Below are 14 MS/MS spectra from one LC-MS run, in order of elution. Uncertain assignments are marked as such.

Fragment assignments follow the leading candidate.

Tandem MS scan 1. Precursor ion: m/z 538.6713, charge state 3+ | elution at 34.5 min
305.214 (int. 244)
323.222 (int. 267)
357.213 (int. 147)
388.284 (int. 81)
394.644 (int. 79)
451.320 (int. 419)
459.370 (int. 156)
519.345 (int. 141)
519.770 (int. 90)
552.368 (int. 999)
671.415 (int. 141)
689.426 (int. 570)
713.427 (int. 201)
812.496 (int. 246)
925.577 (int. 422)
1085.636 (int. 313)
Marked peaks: y1 +K[TMTpro] 451.320, y2 +T 552.368, y3 +H 689.426, b2 +[TMTpro]-LT 519.345, b4 +HG 713.427, b4^2+ 357.213, b5 +V 812.496, b6 +L 925.577, y3-H2O 671.415, whole tag 305.214
Top candidate: [TMTpro]-LTHGVLHTK[TMTpro]
How sure: almost certain, 99%
Alternatives: nothing close
Calculated monoisotopic mass: 1612.9910 Da | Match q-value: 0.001 | From protein: 5'-3' exonuclease PLD3 (PLD3, Q8IV08)

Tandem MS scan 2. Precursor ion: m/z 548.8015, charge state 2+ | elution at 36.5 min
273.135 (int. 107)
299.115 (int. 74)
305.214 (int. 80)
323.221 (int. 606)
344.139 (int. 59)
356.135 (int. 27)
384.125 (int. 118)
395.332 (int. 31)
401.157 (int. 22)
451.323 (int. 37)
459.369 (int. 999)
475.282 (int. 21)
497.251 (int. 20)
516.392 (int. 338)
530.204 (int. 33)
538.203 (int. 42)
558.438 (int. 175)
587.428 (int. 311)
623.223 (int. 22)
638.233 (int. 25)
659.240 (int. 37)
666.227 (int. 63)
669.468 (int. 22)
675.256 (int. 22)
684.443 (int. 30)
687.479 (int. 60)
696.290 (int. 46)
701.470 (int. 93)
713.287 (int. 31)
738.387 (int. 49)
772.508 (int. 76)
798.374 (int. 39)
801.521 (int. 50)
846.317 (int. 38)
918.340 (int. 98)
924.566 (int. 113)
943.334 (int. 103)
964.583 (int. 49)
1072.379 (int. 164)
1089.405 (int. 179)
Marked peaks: -
Top candidate: no confident match

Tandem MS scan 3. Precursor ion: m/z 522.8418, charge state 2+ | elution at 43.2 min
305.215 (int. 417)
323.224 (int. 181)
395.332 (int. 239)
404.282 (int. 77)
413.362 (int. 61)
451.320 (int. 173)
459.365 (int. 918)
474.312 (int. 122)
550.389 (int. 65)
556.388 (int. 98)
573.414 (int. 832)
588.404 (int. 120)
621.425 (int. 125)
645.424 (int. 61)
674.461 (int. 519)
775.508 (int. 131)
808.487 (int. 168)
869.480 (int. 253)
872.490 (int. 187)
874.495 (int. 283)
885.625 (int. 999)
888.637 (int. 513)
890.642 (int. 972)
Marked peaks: -
Top candidate: not identified

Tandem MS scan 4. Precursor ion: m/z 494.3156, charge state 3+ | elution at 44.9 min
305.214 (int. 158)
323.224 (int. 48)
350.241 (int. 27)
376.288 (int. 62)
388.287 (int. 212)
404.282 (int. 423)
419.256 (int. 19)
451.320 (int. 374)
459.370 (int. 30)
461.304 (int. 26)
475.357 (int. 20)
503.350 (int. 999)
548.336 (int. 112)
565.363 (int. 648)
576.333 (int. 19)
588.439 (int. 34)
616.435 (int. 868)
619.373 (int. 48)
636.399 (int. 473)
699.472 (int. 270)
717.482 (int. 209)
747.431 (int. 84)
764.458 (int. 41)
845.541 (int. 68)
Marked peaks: y1 +K[TMTpro] 451.320, y2 +N 565.363, y3 +A 636.399, y4 +Q 764.458, b1 +[TMTpro]-V 404.282, b2 +V 503.350, b3 +L 616.435, b4 +T 717.482, b5 +Q 845.541, y2-NH3 548.336, y3-NH3 619.373, y4-NH3 747.431, b4-H2O 699.472, a1 376.288, a2 475.357, a3 588.439, whole tag 305.214
Top candidate: [TMTpro]-VVLTQANK[TMTpro]
How sure: almost certain, 99%
Alternatives: nothing close
Calculated monoisotopic mass: 1479.9270 Da | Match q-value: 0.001 | From protein: Protein transport protein Sec31A (SEC31A, O94979)

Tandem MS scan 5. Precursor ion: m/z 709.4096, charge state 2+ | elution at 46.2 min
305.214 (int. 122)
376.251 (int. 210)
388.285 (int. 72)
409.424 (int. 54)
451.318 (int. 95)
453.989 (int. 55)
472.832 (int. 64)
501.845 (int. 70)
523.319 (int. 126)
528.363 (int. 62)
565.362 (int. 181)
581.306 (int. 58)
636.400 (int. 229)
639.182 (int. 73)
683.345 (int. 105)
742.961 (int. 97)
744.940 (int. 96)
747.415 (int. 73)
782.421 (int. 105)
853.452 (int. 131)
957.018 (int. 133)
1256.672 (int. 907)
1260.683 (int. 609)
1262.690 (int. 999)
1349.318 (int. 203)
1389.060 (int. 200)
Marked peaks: y1 +K[TMTpro] 451.318, y2 +N 565.362, y3 +A 636.400, b1 +[TMTpro]-A 376.251, b2 +F 523.319, b3 +C[Carbamidomethyl] 683.345, b4 +V 782.421, b5 +A 853.452, whole tag 305.214
Top candidate: [TMTpro]-AFC[Carbamidomethyl]VANK[TMTpro]
How sure: almost certain, 99%
Alternatives: nothing close
Calculated monoisotopic mass: 1416.8045 Da | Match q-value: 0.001 | From protein: Arf-GAP with coiled-coil, ANK repeat and PH domain-containing protein 2 (ACAP2, Q15057)

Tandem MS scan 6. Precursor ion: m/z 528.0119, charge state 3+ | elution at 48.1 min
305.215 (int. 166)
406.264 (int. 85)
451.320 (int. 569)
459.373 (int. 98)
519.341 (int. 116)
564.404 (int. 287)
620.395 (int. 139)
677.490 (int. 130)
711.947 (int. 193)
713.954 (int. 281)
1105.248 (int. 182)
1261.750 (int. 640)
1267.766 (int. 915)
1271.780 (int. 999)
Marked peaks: y1 +K[TMTpro] 451.320, y2 +L 564.404, y3 +L 677.490, b1 +[TMTpro]-T 406.264, b2 +L 519.341, b3 +T 620.395, whole tag 305.215
Top candidate: [TMTpro]-TLTERLLK[TMTpro]
How sure: highly likely, 95%
Alternatives: nothing close
Calculated monoisotopic mass: 1581.0111 Da | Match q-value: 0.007

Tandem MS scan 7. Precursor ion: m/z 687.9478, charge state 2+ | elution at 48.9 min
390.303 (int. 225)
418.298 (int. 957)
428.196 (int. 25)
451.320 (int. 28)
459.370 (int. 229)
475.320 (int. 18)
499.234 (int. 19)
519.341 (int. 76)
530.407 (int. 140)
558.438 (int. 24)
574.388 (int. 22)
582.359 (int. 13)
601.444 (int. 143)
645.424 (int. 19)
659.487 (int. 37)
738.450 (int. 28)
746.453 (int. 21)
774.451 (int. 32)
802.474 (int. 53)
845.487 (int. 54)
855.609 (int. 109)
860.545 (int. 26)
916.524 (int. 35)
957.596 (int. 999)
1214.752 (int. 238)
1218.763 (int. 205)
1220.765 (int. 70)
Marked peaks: -
Top candidate: not identified

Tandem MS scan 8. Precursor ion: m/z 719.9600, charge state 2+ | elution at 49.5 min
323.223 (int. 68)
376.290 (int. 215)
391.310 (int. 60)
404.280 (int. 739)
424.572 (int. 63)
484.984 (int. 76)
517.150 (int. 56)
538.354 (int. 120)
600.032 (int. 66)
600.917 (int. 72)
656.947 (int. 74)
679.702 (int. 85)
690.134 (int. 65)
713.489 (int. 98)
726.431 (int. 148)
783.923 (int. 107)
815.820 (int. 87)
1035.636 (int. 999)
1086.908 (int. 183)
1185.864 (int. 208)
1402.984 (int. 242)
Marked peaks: y2 +SK[TMTpro] 538.354, y4 +TS 726.431, y7 +PVI 1035.636, b1 +[TMTpro]-V 404.280, b4 +PVI 713.489, a1 376.290
Top candidate: [TMTpro]-VPVITSSK[TMTpro]
How sure: about even, 40%
Alternatives: nothing close

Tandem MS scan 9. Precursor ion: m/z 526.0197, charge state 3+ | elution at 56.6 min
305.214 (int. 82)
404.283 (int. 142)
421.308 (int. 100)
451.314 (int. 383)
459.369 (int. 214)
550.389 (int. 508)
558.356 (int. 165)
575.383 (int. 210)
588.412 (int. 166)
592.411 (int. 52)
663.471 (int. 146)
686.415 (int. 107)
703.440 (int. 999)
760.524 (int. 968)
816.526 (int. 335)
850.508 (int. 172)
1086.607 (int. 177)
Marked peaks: y2 +VK[TMTpro] 550.389, y3 +L 663.471, y4 +P 760.524, b3 +[TMTpro]-REI 703.440, b4 +L 816.526, b3-NH3 686.415, whole tag 305.214
Top candidate: [TMTpro]-REILPLVK[TMTpro]
How sure: almost certain, 99%
Alternatives: nothing close
Calculated monoisotopic mass: 1575.0369 Da | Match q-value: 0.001 | From protein: Serine/threonine-protein phosphatase 4 regulatory subunit 4 (PPP4R4, Q6NUP7)

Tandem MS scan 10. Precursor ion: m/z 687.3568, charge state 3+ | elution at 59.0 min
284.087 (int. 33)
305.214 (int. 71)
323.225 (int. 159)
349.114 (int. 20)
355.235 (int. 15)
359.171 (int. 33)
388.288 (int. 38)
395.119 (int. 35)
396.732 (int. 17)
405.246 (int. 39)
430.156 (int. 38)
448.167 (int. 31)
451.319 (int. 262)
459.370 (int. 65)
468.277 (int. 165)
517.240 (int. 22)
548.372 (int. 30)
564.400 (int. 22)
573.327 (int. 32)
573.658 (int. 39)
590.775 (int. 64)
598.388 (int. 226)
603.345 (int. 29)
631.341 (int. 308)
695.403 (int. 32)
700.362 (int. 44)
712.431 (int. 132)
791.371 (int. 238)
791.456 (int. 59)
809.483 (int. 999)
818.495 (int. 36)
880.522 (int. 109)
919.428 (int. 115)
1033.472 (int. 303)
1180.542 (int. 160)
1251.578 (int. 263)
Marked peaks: y1 +K[TMTpro] 451.319, y2 +F 598.388, y3 +N 712.431, y4 +P 809.483, y4^2+ 405.246, y5 +A 880.522, b1 +[TMTpro]-Y 468.277, b2 +Y 631.341, b3 +C[Carbamidomethyl] 791.371, b4 +Q 919.428, b5 +N 1033.472, b6 +F 1180.542, b7 +A 1251.578, y3-NH3 695.403, y4-NH3^2+ 396.732, a2 603.345, int. PNF 359.171, whole tag 305.214
Top candidate: [TMTpro]-YYC[Carbamidomethyl]QNFAPNFK[TMTpro]
How sure: almost certain, 99%
Alternatives: nothing close
Calculated monoisotopic mass: 2059.0483 Da | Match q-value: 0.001 | From protein: Nucleus accumbens-associated protein 1 (NACC1, Q96RE7)

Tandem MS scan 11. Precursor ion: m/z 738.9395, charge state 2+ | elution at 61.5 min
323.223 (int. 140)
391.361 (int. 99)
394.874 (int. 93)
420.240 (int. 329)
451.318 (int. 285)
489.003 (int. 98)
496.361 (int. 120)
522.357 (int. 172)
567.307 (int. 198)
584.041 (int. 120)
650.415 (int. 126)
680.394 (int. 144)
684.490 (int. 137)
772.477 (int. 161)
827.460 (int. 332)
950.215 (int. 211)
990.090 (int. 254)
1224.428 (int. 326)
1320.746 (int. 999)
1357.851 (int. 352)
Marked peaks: y1 +K[TMTpro] 451.318, y2 +A 522.357, y3 +Q 650.415, b1 +[TMTpro]-D 420.240, b2 +F 567.307, b3 +L 680.394, b4 +F 827.460
Top candidate: [TMTpro]-DFLFQAK[TMTpro]
How sure: almost certain, 99%
Alternatives: nothing close
Calculated monoisotopic mass: 1475.8633 Da | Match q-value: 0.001 | From protein: Cytokine receptor-like factor 1 (CRLF1, O75462)

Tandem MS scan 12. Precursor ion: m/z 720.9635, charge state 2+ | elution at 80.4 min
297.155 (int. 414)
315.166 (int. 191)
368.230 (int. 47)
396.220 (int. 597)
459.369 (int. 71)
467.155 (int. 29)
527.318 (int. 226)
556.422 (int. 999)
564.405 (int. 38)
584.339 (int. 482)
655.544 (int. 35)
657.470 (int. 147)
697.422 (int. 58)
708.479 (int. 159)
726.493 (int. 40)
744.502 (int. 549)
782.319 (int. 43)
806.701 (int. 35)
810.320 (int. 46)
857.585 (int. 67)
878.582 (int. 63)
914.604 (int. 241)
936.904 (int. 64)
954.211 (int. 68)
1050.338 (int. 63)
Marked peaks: -
Top candidate: no peptide assigned

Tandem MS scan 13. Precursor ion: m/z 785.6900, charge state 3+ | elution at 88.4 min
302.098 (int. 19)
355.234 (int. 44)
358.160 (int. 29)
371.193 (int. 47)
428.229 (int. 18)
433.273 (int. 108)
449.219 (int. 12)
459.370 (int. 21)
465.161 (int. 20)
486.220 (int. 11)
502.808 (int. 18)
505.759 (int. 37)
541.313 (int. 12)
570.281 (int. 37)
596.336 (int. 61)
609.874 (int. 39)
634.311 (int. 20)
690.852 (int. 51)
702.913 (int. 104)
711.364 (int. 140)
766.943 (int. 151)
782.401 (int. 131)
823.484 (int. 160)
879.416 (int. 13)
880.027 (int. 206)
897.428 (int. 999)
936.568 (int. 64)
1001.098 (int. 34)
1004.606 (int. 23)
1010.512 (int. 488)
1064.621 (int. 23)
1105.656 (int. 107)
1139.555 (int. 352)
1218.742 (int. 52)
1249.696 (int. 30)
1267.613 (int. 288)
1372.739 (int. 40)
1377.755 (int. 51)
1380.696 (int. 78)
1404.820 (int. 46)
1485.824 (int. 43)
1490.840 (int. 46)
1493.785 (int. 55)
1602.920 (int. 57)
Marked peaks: -
Top candidate: none found

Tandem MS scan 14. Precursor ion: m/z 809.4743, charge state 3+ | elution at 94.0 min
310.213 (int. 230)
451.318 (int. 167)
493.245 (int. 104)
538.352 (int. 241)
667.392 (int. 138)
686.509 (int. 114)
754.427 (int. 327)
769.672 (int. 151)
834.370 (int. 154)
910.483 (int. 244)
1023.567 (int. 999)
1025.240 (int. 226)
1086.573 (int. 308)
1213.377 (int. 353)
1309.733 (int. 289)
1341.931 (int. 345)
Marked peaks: y1 +K[TMTpro] 451.318, y2 +S 538.352, y3 +E 667.392, y4 +S 754.427, b5 910.483, b6 +I 1023.567, int. IPV 310.213
Top candidate: [TMTpro]-DEFTIIPVLVGALSESK[TMTpro]
How sure: highly likely, 90%
Alternatives: nothing close
Calculated monoisotopic mass: 2425.3965 Da | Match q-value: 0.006 | From protein: Protein MEMO1 (MEMO1, Q9Y316)

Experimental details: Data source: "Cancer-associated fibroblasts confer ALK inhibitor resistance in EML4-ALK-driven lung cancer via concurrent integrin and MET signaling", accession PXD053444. The sample comes from Homo sapiens. The sample: run type: fraction series; extract: whole proteome (no phospho-enrichment); tmt channels: vehicle (DMSO) or ALK inhibitor (AL1), monoculture or coculture with fibroblasts, 4 replicates each; fraction: 23. Digestion: trypsin. Mass spectrometer: Q Exactive.